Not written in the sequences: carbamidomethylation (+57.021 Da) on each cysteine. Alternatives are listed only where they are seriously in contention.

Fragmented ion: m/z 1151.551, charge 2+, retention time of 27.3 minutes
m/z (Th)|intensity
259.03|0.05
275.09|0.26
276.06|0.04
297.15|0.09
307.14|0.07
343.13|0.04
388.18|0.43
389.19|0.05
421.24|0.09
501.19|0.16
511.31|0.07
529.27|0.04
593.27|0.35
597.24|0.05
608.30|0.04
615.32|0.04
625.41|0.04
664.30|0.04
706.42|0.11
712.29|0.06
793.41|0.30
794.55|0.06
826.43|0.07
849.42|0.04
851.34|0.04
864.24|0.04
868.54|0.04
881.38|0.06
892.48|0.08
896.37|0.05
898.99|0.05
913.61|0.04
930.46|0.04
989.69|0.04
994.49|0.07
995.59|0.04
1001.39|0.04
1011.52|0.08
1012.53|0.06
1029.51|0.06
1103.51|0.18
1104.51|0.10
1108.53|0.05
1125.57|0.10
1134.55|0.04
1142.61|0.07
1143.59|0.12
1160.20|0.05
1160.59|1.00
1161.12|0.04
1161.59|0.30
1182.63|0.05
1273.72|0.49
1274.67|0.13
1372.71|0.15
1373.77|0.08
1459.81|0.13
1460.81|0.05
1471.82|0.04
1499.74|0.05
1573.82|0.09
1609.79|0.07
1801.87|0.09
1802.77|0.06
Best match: NCIINNNSVIGPNVSIGDNCK
Estimated confidence: 0.99
Modified residues: only the fixed ones
Elemental formula: C93H156N30O34S2
Theoretical neutral mass: 2301.0842 Da
Intensity explained: 73%
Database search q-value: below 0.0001
Protein match: Glucose-1-phosphate thymidyltransferase (Nmar_0124, A9A1Q3)
Organism: Nitrosopumilus maritimus
Observed mass: 2301.087 Da
Residues the ladder does not order: N1-C2, P12-N13, G17-D18, C20-K21
Peak annotations:
y11: 1160.59
y12: 1273.72
b3: 388.18
y5: 593.27
y7: 793.41
b2: 275.09
y10: 1103.51
b4: 501.19
y13: 1372.71
y14: 1459.81
y12 isotope: 1274.67
y6: 706.42
b10-NH3: 1125.57
y10 isotope: 1104.51
y17: 1801.87
y15: 1573.82
y3: 421.24
y8: 892.48
y13 isotope: 1373.77
b9-H2O: 1011.52
b7-NH3: 826.43
y2: 307.14
y7 isotope: 794.55
b6-NH3: 712.29
b9: 1029.51
y17 isotope: 1802.77
y14 isotope: 1460.81
b11-NH3: 1182.63
b5-H2O: 597.24
b3 isotope: 389.19
b5: 615.32
b8: 930.46

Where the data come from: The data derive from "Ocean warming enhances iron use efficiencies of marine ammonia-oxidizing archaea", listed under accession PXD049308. Organism(s): Nitrosopumilus maritimus SCM1. Conditions of this sample: strain: SCM1; material: whole cells; medium: trace metal clean medium with 1 mM ammonia. Proteolysis: trypsin. Instrument used: Orbitrap Fusion. Expect fragment mass errors of up to 0.5 m/z.